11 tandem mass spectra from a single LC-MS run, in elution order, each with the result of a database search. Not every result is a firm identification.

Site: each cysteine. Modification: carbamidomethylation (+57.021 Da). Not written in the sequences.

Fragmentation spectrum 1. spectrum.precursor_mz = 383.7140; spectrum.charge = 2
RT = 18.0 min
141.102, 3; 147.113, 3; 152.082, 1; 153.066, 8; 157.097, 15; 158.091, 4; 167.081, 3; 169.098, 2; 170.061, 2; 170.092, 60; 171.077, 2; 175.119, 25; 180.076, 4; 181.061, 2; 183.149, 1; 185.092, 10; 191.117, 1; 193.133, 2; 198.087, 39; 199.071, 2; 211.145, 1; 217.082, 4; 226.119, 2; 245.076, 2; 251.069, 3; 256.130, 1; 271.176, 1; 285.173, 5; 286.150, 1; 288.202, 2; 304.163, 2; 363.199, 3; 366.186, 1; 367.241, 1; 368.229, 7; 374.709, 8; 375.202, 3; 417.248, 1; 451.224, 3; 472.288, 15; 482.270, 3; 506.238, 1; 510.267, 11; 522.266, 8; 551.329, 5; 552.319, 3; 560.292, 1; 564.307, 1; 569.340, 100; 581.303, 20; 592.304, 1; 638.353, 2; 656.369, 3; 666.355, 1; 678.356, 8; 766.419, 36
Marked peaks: 157.097 int PS-28 | 158.091 y(1)-17 | 167.081 int S(-18.01)P | 170.092 a(2) | 175.119 y(1) | 180.076 b(2)-18 | 181.061 b(2)-17 | 183.149 int PL-28 | 185.092 int PS | 198.087 b(2) | 211.145 int PL | 271.176 y(2)-17 | 285.173 y(5)^2 | 288.202 y(2) | 368.229 y(3)-17 | 374.709 prec-18^2 | 375.202 prec-17^2 | 472.288 y(4) | 551.329 y(5)-18 | 552.319 y(5)-17 | 569.340 y(5) | 592.304 b(6) | 766.419 prec
Interpretation: QS(-18.01)PSPLR, 0.75; alternatively QS(-18.01)PSPIR, 0.05; alternatively something else, 0.20
These differ only by I and L, which have the same mass.

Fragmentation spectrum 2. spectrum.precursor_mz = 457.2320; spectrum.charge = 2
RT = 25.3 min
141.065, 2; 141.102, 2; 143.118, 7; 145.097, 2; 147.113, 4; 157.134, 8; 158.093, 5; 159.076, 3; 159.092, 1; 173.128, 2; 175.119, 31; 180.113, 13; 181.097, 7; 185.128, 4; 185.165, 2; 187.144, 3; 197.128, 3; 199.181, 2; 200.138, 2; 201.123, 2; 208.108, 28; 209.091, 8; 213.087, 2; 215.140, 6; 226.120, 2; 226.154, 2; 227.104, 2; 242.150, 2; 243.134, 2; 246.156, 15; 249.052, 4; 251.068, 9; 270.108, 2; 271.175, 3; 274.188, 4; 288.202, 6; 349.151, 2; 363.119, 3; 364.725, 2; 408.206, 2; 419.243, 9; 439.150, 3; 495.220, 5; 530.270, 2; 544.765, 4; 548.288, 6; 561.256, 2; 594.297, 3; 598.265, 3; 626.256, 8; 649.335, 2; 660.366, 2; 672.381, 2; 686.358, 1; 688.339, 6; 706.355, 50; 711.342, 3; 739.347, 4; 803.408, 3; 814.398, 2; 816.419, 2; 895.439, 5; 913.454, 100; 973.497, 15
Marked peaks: no assignments
Interpretation: none found

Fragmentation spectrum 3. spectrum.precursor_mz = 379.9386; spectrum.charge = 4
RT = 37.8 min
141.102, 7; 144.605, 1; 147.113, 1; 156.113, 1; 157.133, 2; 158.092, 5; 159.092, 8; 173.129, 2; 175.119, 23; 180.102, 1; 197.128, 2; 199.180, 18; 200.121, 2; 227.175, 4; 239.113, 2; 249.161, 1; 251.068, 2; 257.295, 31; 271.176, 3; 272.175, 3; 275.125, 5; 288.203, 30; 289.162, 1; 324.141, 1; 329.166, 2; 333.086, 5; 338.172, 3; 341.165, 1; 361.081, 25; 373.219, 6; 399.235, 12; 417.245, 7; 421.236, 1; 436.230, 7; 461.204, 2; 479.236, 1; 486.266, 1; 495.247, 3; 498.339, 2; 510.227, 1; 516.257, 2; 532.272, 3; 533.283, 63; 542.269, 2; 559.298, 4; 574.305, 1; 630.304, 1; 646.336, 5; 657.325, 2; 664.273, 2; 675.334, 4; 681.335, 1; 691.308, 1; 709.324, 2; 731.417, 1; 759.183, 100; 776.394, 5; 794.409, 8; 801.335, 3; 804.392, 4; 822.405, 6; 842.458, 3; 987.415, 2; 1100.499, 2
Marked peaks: 144.605 y(2)^2 | 158.092 y(1)-17 | 159.092 Imm-W | 175.119 y(1) | 200.121 y(3)-18^2 | 271.176 y(2)-17 | 288.203 y(2) | 338.172 y(5)^2 | 399.235 y(3)-18 | 417.245 y(3) | 532.272 y(4) | 657.325 y(5)-18 | 675.334 y(5) | 1100.499 b(8)
Interpretation: RM(+15.99)KWHSE(+14.02)DEIR, 0.70; alternatively RM(+15.99)K(+14.02)WHSEDEIR, 0.15; alternatively something else, 0.15
Too few site-determining ions to place the modification firmly.
Protein: Nuclear RNA export factor 2 (NXF2, Q9GZY0) | Species: Homo sapiens

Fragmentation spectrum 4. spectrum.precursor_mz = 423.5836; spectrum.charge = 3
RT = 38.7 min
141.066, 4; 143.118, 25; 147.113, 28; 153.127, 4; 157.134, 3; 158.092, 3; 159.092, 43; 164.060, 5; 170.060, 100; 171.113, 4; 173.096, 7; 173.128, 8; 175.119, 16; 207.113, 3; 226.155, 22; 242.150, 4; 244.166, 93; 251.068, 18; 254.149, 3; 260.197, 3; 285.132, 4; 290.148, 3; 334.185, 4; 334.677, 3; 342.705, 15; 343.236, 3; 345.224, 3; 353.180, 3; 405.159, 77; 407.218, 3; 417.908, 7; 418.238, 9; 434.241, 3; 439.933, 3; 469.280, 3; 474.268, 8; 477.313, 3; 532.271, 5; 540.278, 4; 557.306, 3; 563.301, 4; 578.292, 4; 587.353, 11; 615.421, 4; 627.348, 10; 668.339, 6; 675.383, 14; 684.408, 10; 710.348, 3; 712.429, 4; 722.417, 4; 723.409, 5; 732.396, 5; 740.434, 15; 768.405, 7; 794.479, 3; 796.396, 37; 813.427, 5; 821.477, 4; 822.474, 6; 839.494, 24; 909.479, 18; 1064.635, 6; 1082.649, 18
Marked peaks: 147.113 y(1) | 159.092 Imm-W | 226.155 y(2)-18 | 244.166 y(2) | 334.185 b(5)-18^2 | 334.677 b(5)-17^2 | 343.236 y(3) | 407.218 b(6)^2 | 417.908 prec-17^3 | 418.238 prec-17^3 iso1 | 469.280 int VQQL | 477.313 y(8)^2 | 540.278 b(4)-17 | 557.306 b(4) | 668.339 b(5)-17 | 712.429 y(6) | 794.479 y(7)-17 | 796.396 b(6)-17 | 813.427 b(6) | 909.479 b(7)-17 | 1064.635 y(9)-18 | 1082.649 y(9)
Interpretation: WEK(+14.02)VQQLVPK, 0.85; alternatively something else, 0.15
Calculated mass: 1267.7289 Da | Bond coverage: 7 of 9 | Protein: Alpha-actinin-4 (ACTN4, O43707) | Species: Homo sapiens

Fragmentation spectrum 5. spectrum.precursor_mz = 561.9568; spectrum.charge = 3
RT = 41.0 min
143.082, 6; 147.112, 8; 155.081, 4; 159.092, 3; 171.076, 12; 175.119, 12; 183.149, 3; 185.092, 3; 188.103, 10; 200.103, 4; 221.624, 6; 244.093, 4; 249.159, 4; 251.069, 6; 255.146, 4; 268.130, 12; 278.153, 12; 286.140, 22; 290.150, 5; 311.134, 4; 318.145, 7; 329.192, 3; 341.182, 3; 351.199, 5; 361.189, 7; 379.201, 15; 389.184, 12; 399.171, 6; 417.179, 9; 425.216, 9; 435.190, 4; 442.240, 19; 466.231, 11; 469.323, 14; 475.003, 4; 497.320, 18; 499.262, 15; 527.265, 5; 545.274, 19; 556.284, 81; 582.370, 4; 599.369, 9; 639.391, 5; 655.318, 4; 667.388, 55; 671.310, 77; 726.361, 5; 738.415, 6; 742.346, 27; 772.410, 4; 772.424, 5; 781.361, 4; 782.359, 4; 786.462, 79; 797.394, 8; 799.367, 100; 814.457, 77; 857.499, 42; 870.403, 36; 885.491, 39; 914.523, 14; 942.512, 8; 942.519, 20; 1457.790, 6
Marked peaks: 143.082 int P(+15.99)G-28 | 155.081 int GP | 171.076 int P(+15.99)G | 175.119 y(1) | 200.103 int AGA | 221.624 y(4)^2 | 244.093 int GAD | 255.146 y(2)-17 | 268.130 int P(+15.99)GP | 318.145 int P(+15.99)GF | 329.192 y(3) | 341.182 int GIP(+15.99)G | 389.184 int P(+15.99)GFA | 425.216 y(4)-17 | 442.240 y(4) | 469.323 a(5) | 497.320 b(5) | 499.262 y(5) | 556.284 y(6) | 639.391 a(7) | 667.388 b(7) | 671.310 y(7) | 742.346 y(8) | 781.361 y(9)-18 | 786.462 a(8) | 799.367 y(9) | 814.457 b(8) | 857.499 a(9) | 870.403 y(10) | 885.491 b(9) | 914.523 a(10) | 942.519 b(10)
Interpretation: GLRGIP(+15.99)GFAGADGGP(+15.99)GPR, 0.75; alternatively something else, 0.25

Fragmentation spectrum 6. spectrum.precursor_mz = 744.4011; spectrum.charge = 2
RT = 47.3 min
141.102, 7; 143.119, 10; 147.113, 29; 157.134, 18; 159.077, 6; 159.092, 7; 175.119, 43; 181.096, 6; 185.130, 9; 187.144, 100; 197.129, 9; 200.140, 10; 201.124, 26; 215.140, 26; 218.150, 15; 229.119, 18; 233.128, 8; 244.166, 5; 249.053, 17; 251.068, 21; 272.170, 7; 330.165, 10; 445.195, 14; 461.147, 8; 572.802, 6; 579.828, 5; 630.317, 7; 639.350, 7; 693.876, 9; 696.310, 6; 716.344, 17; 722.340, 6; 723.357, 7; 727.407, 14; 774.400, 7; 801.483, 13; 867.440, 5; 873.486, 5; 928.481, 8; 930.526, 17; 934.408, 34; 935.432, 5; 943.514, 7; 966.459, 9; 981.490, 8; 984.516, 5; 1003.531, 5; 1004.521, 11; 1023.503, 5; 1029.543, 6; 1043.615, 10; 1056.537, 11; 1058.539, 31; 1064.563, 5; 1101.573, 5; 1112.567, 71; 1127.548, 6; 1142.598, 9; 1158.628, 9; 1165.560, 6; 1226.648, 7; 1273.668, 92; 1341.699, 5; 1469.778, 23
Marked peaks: 147.113 y(1) | 157.134 int LA-28 | 185.130 int LA | 187.144 a(2) | 197.129 b(2)-18 | 200.140 y(2)-18 | 201.124 y(2)-17 | 215.140 b(2) | 218.150 y(2) | 229.119 int ID | 330.165 b(3) | 445.195 b(4) | 579.828 y(10)^2 | 693.876 y(12)^2 | 801.483 y(7) | 930.526 y(8) | 1043.615 y(9) | 1142.598 b(10) | 1158.628 y(10) | 1273.668 y(11) | 1341.699 b(12)
Interpretation: TIDDLEEK(+14.02)LAQAK, 0.75; alternatively TIDDLEE(+14.02)KLAQAK, 0.10
Too few site-determining ions to place the modification firmly.
Protein: Tropomyosin alpha-4 chain (TPM4, P67936) | Species: Homo sapiens

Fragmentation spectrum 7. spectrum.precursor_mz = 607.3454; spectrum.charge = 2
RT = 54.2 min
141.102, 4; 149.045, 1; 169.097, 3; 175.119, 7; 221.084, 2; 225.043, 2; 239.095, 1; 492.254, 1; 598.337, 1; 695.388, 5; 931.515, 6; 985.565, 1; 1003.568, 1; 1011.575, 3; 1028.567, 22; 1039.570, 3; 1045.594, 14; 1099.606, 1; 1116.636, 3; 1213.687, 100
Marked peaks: 141.102 a(2) | 169.097 b(2) | 175.119 y(1) | 598.337 y(4) | 695.388 y(5) | 931.515 y(7)-17 | 1011.575 a(9) | 1028.567 y(8)-17 | 1039.570 b(9) | 1045.594 y(8) | 1099.606 y(9)-17 | 1116.636 y(9) | 1213.687 prec
Interpretation: PAPPRPFLYR, 0.99
Calculated mass: 1212.6768 Da | Bond coverage: 5 of 9 | Protein: Isoform 2 of Synaptopodin (SYNPO, Q8N3V7-2) | Species: Homo sapiens | Specificity: one end was not made by the enzyme

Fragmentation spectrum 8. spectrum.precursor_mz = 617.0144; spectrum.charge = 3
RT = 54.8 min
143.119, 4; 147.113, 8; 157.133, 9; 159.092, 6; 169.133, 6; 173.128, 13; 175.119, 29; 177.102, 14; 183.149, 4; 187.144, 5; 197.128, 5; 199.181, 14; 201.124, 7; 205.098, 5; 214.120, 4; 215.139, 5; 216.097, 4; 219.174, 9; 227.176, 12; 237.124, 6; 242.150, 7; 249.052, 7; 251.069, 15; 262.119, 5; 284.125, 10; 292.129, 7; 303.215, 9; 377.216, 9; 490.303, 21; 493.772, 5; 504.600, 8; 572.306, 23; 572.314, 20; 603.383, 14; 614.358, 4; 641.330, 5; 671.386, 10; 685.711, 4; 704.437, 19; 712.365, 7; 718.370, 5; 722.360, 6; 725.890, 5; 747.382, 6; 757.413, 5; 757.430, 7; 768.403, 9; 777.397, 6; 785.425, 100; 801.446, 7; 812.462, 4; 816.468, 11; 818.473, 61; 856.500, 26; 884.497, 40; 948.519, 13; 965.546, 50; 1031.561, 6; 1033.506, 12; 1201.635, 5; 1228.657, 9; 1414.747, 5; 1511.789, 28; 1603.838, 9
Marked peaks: 175.119 y(1) | 187.144 int TI-28 | 197.128 int TI-18 | 199.181 int IL-28 | 214.120 int VN | 215.139 int TI | 216.097 int NT | 227.176 int IL | 262.119 int FN | 377.216 y(3) | 490.303 y(4) | 572.314 b(5) | 603.383 y(5) | 671.386 b(6) | 704.437 y(6) | 757.430 a(7) | 768.403 b(7)-17 | 785.425 b(7) | 801.446 y(7)-17 | 818.473 y(7) | 856.500 a(8) | 884.497 b(8) | 948.519 y(8)-17 | 965.546 y(8) | 1031.561 b(9) | 1228.657 b(11)-18
Interpretation: RK(+14.02)GTDVNVFNTILTTR, 0.70; alternatively R(+14.02)KGTDVNVFNTILTTR, 0.10; alternatively RKGTD(+14.02)VNVFNTILTTR, 0.05
Too few site-determining ions to place the modification firmly.
Protein: Annexin A1 (ANXA1, P04083) | Species: Homo sapiens

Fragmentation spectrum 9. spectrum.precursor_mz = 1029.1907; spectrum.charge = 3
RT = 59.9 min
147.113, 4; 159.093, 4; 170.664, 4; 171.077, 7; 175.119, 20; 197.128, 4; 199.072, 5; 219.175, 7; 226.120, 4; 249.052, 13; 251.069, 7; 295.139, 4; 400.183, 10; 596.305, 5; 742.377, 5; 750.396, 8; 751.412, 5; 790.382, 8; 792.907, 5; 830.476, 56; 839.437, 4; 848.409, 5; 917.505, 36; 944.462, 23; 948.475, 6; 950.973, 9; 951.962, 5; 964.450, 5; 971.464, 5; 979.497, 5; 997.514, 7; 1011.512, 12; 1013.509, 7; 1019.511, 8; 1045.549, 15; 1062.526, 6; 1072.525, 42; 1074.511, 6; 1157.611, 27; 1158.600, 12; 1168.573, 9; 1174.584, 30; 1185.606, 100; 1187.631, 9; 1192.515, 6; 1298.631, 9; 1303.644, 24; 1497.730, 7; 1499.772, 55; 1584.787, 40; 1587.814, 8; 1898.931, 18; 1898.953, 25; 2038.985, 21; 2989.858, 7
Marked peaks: 175.119 y(1) | 197.128 int PV | 400.183 int PSQS | 596.305 int PSQSPV | 750.396 y(14)^2 | 792.907 b(14)^2 | 830.476 y(8) | 917.505 y(9) | 944.462 b(8) | 997.514 y(19)-18^2 | 1045.549 y(10) | 1072.525 b(9) | 1157.611 a(10) | 1168.573 b(10)-17 | 1174.584 y(11) | 1185.606 b(10) | 1303.644 y(12) | 1497.730 b(13) | 1499.772 y(14) | 1584.787 b(14) | 1898.953 y(18) | 2038.985 b(18)
Interpretation: EDRVTTEIQLPSQSPVEEQSPASLSSLR with an M+2 precursor, 0.90
Calculated mass: 3082.5419 Da | Bond coverage: 11 of 27 | Protein: LIM domain only protein 7 (LMO7, Q8WWI1) | Species: Homo sapiens

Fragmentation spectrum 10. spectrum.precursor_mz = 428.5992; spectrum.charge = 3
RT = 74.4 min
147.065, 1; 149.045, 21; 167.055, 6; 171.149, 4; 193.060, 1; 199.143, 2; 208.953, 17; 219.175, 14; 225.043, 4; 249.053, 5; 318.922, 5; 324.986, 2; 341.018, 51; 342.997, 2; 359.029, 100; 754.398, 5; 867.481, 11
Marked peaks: no assignments
Interpretation: not identified

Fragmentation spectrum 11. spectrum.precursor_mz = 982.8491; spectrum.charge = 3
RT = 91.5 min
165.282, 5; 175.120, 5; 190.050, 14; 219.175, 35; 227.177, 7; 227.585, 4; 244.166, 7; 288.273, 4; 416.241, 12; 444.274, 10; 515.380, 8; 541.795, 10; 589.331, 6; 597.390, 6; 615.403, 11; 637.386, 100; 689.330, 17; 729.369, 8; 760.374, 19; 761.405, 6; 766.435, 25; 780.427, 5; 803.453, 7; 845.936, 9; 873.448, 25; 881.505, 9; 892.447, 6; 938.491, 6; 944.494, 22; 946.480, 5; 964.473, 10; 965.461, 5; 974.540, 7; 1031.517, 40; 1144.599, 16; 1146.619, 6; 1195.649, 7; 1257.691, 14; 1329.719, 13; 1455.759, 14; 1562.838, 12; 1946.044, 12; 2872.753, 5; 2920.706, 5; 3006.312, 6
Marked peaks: 244.166 y(2) | 541.795 b(11)^2 | 589.331 b(12)-18^2 | 689.330 y(6) | 760.374 y(7) | 873.448 y(8) | 881.505 b(8) | 944.494 y(9) | 1031.517 y(10) | 1144.599 y(11) | 1146.619 y(22)^2 | 1195.649 b(12) | 1257.691 y(12) | 1455.759 b(14)
Interpretation: K(+27.99)SGEKPLLGGSLMEYAILSAIAAMNEPK, 0.25; alternatively KSGEK(+27.99)PLLGGSLMEYAILSAIAAMNEPK, 0.15; alternatively something else, 0.60
Too few site-determining ions to place the modification firmly.

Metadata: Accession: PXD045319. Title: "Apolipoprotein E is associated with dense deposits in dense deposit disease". Sample from Homo sapiens. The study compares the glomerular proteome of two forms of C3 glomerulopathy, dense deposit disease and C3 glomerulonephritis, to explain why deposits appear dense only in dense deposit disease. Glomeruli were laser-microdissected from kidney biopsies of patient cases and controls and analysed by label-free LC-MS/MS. Sample details: material: laser-microdissected glomeruli (FFPE kidney biopsy); clinical group: C3 glomerulonephritis. The protease used was trypsin.